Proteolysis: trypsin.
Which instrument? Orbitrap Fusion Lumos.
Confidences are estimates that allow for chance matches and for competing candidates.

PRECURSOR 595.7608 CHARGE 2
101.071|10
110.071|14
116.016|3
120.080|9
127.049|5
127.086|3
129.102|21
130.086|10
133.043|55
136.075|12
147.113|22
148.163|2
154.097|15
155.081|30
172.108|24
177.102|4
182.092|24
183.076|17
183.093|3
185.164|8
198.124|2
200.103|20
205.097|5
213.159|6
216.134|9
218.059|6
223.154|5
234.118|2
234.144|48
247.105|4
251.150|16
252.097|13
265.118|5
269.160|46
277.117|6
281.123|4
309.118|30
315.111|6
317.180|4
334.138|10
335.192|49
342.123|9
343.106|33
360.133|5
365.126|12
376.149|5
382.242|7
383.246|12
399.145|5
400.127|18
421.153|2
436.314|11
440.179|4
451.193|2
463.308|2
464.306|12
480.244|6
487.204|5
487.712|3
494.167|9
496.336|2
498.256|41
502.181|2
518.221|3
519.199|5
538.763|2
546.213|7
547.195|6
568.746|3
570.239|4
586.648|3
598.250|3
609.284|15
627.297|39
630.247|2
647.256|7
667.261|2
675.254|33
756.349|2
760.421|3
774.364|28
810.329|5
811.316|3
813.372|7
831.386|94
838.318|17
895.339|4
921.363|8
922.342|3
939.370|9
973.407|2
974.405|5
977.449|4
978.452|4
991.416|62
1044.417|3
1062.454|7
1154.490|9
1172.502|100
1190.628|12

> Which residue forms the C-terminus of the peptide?
Lysine (K).

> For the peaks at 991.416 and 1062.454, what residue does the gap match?
Observed difference: 71.038. Matching residue: alanine (A). Residue mass: 71.037.

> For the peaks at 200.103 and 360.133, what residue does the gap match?
The gap comes to 160.030. The residue that fits is cysteine (C) with carbamidomethylation, residue mass 160.031.

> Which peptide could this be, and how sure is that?
#1 QAC(cam)GFEYTSK	99%

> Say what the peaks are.
101.071 a1, 120.080 imm. F, 129.102 y1-18, 130.086 y1-17, 133.043 imm. C(cam), 136.075 imm. Y, 147.113 y1, 172.108 a2, 177.102 GF-28 internal, 182.092 b2-18, 183.076 b2-17, 200.103 b2, 205.097 GF internal, 216.134 y2-18, 218.059 C(cam)G internal, 234.144 y2, 247.105 YT-18 internal, 265.118 YT internal, 277.117 FE internal, 317.180 y3-18, 334.138 GFE internal, 335.192 y3, 342.123 b3-18, 343.106 b3-17, 360.133 b3, 365.126 C(cam)GF internal, 399.145 b4-18, 400.127 b4-17, 440.179 FEY internal, 480.244 y4-18, 487.204 y8-18^2, 494.167 C(cam)GFE internal, 498.256 y4, 546.213 b5-18, 547.195 b5-17, 609.284 y5-18, 627.297 y5, 675.254 b6-18, 756.349 y6-18, 774.364 y6, 813.372 y7-18, 831.386 y7, 838.318 b7-18, 939.370 b8-18, 973.407 y8-18, 991.416 y8, 1044.417 b9, 1062.454 y9

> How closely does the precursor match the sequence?
The computed m/z is 595.7610; the error is therefore -0.3 ppm.

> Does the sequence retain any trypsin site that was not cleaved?
Missed cleavages: none.

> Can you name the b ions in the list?
b2, b3 and b9.

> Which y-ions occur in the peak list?
y1, y2, y3, y4, y5, y6, y7, y8 and y9.